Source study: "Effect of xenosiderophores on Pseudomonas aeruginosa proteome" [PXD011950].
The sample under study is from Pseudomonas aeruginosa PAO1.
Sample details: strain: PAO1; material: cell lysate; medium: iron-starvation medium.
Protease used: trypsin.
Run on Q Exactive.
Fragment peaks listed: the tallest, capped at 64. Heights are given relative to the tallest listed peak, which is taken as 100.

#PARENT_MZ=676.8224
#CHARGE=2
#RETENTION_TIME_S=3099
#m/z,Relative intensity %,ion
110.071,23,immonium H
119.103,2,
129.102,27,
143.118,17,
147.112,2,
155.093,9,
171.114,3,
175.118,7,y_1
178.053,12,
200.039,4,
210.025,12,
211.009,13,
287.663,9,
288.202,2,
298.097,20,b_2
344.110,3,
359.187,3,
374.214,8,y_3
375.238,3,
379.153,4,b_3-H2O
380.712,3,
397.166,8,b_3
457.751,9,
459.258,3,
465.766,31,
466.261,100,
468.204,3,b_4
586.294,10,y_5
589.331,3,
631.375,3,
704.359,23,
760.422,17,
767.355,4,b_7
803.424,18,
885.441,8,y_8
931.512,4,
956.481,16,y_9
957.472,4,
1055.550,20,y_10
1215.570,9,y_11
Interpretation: HC(+57.02)VAGLEPDAQR - 0.99
Chemical formula: C55H89N19O19S
Bonds covered: 7 of 11
Protein's organism: Pseudomonas aeruginosa
Precursor neutral mass: 1351.630 Da
Residues whose order the peaks leave open: G5-E7, P8-D9, A10-Q11